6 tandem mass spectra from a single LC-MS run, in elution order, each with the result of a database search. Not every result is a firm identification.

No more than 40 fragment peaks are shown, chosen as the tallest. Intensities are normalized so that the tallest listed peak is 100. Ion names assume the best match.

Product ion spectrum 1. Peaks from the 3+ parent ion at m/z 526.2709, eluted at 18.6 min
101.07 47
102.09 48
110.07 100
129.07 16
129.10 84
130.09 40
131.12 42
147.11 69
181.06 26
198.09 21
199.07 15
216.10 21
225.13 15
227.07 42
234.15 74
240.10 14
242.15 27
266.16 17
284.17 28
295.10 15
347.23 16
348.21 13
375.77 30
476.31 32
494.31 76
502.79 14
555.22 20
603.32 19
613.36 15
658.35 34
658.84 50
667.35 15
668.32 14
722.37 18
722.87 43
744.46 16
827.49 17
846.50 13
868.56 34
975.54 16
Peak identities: 101.07 is a1; 110.07 is imm H; 129.10 is y1-H2O; 130.09 is y1-NH3; 147.11 is y1; 216.10 is a2; 227.07 is b2-NH3; 266.16 is y2-H2O; 284.17 is y2; 348.21 is internal LHP; 494.31 is y4; 502.79 is y8(2+); 555.22 is b6-H2O; 658.35 is y12-H2O(2+); 658.84 is y12-NH3(2+); 667.35 is y12(2+); 744.46 is y6; 827.49 is y7-CH4SO
ID: QDGGTNLM(+15.99)LHPLHK (0.90)

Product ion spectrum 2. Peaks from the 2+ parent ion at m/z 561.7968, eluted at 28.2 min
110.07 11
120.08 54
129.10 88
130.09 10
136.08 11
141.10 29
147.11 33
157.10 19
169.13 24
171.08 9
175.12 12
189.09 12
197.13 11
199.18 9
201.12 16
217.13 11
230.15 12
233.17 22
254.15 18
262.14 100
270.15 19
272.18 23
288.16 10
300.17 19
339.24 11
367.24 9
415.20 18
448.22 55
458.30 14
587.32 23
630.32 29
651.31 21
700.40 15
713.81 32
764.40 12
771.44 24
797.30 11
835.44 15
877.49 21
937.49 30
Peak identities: 171.08 is b2-H2O; 175.12 is y1; 189.09 is b2; 270.15 is b3-H2O; 288.16 is b3; 587.32 is y5-CH4SO; 651.31 is y5; 700.40 is y6-CH4SO; 764.40 is y6; 771.44 is y7-CH4SO; 835.44 is y7
ID: STVAISEIM(+15.99)R (0.90)

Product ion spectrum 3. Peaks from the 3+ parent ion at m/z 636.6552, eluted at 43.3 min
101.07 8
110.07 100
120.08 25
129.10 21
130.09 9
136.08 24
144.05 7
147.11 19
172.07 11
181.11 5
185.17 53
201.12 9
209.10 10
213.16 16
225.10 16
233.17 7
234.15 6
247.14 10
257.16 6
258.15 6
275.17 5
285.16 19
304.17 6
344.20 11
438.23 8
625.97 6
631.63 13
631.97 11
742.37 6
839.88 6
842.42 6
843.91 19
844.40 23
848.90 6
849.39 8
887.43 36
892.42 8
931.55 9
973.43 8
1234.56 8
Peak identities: 101.07 is imm Q; 110.07 is imm H; 129.10 is y1-H2O; 130.09 is y1-NH3; 136.08 is imm Y; 147.11 is y1; 172.07 is internal GN; 185.17 is a2; 213.16 is b2; 225.10 is internal HS; 257.16 is y2-H2O; 258.15 is y2-NH3; 275.17 is y2; 285.16 is internal LGN; 438.23 is y3; 839.88 is y15-NH3(2+); 842.42 is y7; 1234.56 is y11-CH4SO
ID: VLGNLLM(+15.99)DGHSSVMYQK (0.90)

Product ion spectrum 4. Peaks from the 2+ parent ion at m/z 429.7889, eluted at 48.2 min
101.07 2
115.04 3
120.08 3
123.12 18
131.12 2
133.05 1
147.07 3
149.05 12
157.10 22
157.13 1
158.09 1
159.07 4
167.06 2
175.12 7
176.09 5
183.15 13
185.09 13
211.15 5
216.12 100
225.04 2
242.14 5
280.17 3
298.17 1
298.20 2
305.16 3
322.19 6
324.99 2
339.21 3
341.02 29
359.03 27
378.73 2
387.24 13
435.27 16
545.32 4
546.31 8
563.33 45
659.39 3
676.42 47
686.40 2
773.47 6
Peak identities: 157.13 is a2
ID: IAILTSLK (0.60)

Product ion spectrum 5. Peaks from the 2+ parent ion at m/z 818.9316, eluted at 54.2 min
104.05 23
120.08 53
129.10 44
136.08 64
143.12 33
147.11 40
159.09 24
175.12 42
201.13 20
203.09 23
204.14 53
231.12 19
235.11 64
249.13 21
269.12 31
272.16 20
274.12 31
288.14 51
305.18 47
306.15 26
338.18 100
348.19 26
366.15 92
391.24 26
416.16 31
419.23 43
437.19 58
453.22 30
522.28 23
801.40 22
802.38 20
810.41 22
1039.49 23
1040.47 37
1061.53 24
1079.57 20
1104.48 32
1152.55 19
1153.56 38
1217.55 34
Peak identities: 104.05 is imm M; 129.10 is y1-H2O; 147.11 is y1; 201.13 is b2; 204.14 is y2; 810.41 is prec-NH3(2+); 1061.53 is b9
ID: TVMDRVDMITGTLGK (0.90)

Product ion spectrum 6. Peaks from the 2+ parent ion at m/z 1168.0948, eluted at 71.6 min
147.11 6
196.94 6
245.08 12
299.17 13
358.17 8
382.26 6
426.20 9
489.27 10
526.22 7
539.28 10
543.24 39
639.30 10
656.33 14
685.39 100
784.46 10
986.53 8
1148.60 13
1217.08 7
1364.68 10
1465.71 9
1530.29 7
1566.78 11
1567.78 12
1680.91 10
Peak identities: 147.11 is y1; 245.08 is b2; 299.17 is internal LNA; 358.17 is b3; 426.20 is internal PVND; 489.27 is y4; 526.22 is b5-NH3; 539.28 is internal PVNDI; 543.24 is b5; 639.30 is b6-NH3; 656.33 is b6; 685.39 is y6; 784.46 is y7; 1148.60 is y10; 1364.68 is y12; 1465.71 is y13; 1566.78 is y14; 1567.78 is y14+i
ID: DELNALLTTSEYSNVPVNDIK (0.99)

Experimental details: The sample analysed here came from Saccharomyces cerevisiae. Sample details: material: mitochondria; genotype: fmp40 deletion; method: Orbitrap Exploris 480, DDA positive mode. The digest was prepared with trypsin. Frag. method: HCD.